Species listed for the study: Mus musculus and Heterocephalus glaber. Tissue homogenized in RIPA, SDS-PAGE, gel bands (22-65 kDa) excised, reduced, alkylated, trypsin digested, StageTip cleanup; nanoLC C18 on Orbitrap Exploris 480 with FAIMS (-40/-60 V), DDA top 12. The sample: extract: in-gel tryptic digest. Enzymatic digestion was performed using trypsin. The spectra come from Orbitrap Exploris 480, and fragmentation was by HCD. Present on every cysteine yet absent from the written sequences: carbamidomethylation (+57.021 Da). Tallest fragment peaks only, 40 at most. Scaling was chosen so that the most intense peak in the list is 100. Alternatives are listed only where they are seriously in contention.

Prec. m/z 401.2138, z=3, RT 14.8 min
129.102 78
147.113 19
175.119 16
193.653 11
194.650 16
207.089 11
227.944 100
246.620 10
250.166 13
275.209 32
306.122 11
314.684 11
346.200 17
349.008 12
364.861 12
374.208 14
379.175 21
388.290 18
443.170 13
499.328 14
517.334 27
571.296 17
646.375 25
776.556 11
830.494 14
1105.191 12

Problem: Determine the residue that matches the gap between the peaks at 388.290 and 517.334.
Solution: Peak-to-peak difference 129.044; matches glutamate (E), residue mass 129.043.

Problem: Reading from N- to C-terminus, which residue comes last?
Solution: It is lysine (K).

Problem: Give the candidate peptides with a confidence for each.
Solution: {"M(+15.99)SHALEEIKK": "confident, 99%"}

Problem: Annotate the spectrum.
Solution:
  147.11 y1
  275.21 y2
  388.29 y3
  194.65 y3++
  517.33 y4
  646.38 y5
  830.49 y7
  443.17 b4
  129.10 y1-H2O
  499.33 y4-H2O
  250.17 y4-H2O++
  314.68 y5-H2O++
  379.18 b4-CH4SO